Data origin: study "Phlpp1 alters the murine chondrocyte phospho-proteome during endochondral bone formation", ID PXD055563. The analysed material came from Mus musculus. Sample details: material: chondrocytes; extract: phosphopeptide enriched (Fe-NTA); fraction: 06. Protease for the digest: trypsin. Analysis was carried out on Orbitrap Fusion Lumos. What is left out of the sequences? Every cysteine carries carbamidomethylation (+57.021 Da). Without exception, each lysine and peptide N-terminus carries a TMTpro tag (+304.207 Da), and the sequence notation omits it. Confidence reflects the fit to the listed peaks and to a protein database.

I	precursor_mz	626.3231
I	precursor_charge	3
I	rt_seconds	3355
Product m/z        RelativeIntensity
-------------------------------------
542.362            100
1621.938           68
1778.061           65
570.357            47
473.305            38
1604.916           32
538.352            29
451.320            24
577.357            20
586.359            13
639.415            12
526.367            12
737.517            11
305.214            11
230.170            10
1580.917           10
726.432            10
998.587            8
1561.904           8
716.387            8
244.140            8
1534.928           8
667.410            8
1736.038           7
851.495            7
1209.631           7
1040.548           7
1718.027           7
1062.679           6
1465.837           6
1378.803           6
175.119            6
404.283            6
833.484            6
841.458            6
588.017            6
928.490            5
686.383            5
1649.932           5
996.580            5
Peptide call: VS[Phospho]PPPSSDTSSK (very high, 99%)
Monoisotopic mass: 1875.9476 Da
Error: -0.1 ppm
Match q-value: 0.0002
Source protein: Zinc finger protein SNAI2 (Snai2, P97469)
Location: 87-98
Taxon: Mus musculus
Measured neutral mass: 1875.947 Da
Residues whose order the peaks leave open: S2-P3, P4-S6, T9-S10
What each peak is: b3-H3PO4 at 570.357; b2-H3PO4 at 473.305; y2 at 538.352; y1 at 451.320; tag ion at 305.214; y4 at 726.432; b4-H3PO4 at 667.410; b6-H3PO4 at 851.495; y9 at 1209.631; b1 at 404.283; y5 at 841.458; y6 at 928.490